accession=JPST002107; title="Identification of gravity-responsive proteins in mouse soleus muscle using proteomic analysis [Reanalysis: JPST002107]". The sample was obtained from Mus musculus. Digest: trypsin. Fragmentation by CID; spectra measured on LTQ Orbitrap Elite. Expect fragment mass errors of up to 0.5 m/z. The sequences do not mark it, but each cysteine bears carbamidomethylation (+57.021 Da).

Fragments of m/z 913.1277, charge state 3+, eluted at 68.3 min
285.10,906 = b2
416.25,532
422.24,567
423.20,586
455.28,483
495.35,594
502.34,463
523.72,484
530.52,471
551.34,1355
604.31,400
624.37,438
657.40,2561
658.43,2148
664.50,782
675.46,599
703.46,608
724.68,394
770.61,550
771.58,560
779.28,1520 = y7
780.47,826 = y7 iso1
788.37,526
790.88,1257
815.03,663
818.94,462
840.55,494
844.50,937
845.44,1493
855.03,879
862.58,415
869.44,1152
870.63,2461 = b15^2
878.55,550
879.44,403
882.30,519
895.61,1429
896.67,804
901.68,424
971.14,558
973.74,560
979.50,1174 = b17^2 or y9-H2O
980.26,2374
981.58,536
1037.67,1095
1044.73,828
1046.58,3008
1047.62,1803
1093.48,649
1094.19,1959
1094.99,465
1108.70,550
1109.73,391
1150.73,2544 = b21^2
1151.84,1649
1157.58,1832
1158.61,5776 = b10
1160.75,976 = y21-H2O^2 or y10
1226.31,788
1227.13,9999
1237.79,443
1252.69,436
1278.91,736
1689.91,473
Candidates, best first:
1. FHNFFPIAALFASIYSMTAVAFDR picked at isotope +1 (tentative)